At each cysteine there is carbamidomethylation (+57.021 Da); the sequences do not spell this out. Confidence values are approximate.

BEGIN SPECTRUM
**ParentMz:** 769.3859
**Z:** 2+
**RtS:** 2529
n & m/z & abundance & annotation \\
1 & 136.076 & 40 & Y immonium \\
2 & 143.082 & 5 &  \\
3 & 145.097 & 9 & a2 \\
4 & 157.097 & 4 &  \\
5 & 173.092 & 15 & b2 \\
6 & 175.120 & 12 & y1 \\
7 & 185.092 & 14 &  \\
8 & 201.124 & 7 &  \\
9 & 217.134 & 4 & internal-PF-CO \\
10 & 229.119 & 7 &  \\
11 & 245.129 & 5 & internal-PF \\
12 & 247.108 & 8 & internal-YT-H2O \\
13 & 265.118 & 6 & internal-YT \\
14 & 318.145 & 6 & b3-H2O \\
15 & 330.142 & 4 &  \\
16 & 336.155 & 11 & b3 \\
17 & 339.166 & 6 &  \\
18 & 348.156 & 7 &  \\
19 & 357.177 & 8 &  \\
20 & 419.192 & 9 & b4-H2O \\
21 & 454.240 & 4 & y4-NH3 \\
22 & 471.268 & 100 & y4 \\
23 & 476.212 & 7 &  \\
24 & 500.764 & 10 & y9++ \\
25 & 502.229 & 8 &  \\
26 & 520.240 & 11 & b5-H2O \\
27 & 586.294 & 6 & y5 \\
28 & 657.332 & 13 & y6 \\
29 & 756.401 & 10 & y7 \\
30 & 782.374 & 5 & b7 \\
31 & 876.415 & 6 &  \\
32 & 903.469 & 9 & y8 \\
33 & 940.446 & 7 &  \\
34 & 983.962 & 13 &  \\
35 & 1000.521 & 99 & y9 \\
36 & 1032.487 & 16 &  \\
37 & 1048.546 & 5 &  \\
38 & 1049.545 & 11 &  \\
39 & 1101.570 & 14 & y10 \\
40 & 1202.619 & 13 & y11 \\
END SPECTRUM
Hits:
#1 TAYTTPFVADPAQR [99%]
Molecular formula: C69H104N18O22 | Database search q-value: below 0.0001 | Organism: Frankia alni | Precursor neutral mass: 1536.757 Da | Stretches of unproven order: T1-A2, P11-Q13

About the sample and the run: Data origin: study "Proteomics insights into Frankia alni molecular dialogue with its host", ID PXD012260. In terms of species, the sample is from Frankia alni ACN14a. Protease: trypsin. Instrument of acquisition: Q Exactive.